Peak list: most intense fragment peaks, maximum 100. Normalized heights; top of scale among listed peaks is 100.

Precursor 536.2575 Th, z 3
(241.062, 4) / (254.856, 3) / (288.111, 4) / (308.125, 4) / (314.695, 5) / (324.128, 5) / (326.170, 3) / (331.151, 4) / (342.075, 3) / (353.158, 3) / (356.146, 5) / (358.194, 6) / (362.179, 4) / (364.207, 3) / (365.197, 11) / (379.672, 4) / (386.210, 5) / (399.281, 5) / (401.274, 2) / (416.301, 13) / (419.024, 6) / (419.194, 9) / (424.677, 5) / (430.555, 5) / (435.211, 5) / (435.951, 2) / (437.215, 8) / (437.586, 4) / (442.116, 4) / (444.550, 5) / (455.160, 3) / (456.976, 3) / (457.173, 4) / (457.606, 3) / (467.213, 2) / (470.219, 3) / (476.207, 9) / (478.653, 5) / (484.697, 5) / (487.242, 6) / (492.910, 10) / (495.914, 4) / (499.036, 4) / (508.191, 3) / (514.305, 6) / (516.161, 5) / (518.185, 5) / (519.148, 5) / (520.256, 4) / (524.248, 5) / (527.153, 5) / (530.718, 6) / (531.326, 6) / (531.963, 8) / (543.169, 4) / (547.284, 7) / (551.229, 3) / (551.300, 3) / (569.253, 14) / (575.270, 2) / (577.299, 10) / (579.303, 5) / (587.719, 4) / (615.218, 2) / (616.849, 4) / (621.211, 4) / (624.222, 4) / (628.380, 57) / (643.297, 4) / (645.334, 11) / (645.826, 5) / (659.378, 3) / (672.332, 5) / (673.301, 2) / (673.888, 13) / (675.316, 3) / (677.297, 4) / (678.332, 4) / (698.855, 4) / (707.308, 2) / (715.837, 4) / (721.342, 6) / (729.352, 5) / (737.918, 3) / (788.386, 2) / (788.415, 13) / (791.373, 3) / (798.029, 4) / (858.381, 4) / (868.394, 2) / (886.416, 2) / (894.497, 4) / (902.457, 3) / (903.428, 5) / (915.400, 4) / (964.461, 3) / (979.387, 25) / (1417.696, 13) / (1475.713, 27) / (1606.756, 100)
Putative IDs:
1) MGEHLHNC[+57.0215]PDLKR (secure, 99%)
Formula: C66H107N23O20S2 | Theoretical neutral mass: 1605.7504 Da | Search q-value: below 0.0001
Peak identities: 314.70: y_5++, 326.17: internal PDL, 353.16: b_6++, 365.20: internal LHN, 416.30: y_3+, 430.56: y_10+++, 437.22: internal GEHL, 514.31: y_4-NH3+, 520.26: y_8++, 531.33: y_4+, 587.72: b_10-NH3++, 628.38: y_5+, 645.33: y_10++, 729.35: y_12-H2O++, 788.42: y_6+, 902.46: y_7+, 979.39: b_8+, 1475.71: y_12+, 1606.76: parent+

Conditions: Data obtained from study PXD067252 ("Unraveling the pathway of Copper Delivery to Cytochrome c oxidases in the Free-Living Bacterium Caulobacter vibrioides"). The biological source of the sample is Caulobacter vibrioides NA1000. Sample conditions: strain: NA1000; material: whole cells. The protein sample was treated with trypsin for digestion. The mass spectrometer was timsTOF Pro.